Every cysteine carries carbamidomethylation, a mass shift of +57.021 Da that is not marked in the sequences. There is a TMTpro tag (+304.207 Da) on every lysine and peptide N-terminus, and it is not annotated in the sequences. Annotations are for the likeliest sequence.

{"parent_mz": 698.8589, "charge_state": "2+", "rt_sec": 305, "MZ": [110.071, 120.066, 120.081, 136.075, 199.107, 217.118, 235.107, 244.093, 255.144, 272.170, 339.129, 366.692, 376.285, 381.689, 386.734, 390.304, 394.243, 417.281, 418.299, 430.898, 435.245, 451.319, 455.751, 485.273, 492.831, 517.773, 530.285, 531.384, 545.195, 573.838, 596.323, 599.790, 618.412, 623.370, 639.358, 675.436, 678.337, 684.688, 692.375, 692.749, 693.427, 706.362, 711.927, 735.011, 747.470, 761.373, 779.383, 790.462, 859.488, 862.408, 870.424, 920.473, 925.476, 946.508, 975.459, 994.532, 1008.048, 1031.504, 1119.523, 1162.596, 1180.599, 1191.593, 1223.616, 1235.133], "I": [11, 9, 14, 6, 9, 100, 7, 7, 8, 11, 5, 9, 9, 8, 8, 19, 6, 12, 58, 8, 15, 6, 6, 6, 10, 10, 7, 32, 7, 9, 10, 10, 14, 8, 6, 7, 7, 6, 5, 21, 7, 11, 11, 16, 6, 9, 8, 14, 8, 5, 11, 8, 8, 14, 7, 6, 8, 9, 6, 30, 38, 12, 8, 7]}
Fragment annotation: 120.066 (y1 +T), 217.118 (y2 +P), 418.299 (b1 +L), 531.384 (b2 +I), 618.412 (b3 +S), 675.436 (b4 +G), 790.462 (b5 +D), 1180.599 (b9), 199.107 (y2-H2O), 859.488 (b6-H2O), 946.508 (b7-H2O), 1162.596 (b9-H2O), 390.304 (a1)
Interpretation: LISGDSSSEPT
Assignment confidence: 99%
Molecular formula: C52[13C]7H98N12[15N]2O24 | Precursor error: -1.5 ppm | Matched intensity: 44% | Species: Homo sapiens

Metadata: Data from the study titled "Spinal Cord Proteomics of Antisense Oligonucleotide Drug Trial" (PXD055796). Sampled organism(s): Homo sapiens. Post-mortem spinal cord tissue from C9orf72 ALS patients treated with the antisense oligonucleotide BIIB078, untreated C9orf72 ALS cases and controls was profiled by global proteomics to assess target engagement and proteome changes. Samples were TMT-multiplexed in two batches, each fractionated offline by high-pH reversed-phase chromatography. Experimental condition: run type: fraction series; material: spinal cord tissue; extract: high-pH reversed-phase peptide fraction; fraction: 56. Digestion enzyme: trypsin. MS2 spectra: HCD, acquired on Orbitrap Astral.